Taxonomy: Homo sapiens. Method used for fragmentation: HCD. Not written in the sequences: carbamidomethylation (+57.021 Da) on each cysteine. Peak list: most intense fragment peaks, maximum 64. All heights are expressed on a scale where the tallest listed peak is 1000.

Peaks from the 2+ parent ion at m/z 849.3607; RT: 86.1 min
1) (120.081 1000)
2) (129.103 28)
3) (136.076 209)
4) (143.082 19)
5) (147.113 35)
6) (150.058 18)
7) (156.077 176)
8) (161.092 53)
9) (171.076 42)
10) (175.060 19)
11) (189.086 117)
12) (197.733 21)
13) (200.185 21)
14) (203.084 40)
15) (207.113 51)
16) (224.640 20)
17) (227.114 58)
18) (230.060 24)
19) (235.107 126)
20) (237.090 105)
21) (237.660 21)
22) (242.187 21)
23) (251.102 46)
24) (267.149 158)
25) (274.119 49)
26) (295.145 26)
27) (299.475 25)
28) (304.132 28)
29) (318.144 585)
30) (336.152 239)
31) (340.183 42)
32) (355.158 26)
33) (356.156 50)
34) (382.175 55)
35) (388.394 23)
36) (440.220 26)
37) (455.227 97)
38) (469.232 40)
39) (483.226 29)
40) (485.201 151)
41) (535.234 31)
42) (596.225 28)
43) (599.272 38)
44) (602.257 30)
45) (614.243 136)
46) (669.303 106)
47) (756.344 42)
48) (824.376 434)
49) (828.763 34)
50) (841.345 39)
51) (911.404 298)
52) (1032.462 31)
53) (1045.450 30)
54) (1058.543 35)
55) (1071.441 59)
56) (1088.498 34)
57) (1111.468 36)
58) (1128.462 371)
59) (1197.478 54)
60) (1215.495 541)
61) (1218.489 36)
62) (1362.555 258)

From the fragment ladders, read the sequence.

For precursor m/z 849.3607 and charge 2+: neutral mass 1696.707 Da.

y ions: C-terminus first, starting mass water plus a proton (19.018):
y1 156.077: +137.059 = H
y2 227.114: +71.037 = A
y3 356.156: +129.042 = E
y4 485.201: +129.045 = E
y5 614.243: +129.042 = E
y7 824.376: +210.133 = possibly L/I + P
y8 911.404: +87.028 = S
y9 1071.441: +160.037 = C(+57.02)
y10 1128.462: +57.021 = G
y11 1215.495: +87.033 = S
y12 1362.555: +147.060 = F
The last y ion falls 335.16 short of MH+, which corresponds to a gap, not read here

b series, N-terminal end first, starting from the mass of a proton (1.007):
b2 189.086: +188.079 = possibly G + M, or S + T
b3 336.152: +147.066 = F
b4 483.226: +147.074 = F

Combined: <gap 188.079>FFSGCS<gap 210.133>EEEAH. These steps give only the mass of each gap.

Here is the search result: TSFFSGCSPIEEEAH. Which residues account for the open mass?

188.079 Da is TS, whose residues add up to 188.080.
210.133 Da is PI, whose residues add up to 210.137.
Its calculated mass is 1696.704 Da, and the precursor gives 1696.707.

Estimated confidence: 99%
Ions assigned: immonium F (120.081); b3-H2O (318.144); y11 (1215.495); y7 (824.376); y10 (1128.462); y8 (911.404); y12 (1362.555); b3 (336.152); y1 (156.077); internal FF-CO (267.149); y4 (485.201); y5 (614.243); internal SF (235.107); b2 (189.086); a4 (455.227); y9 (1071.441); y2 (227.114); internal SFF (382.175); y11-H2O (1197.478); a2 (161.092); internal SF-CO (207.113); y3 (356.156); b2-H2O (171.076); internal PIEE (469.232); b4 (483.226); y5-H2O (596.225); internal FF (295.145)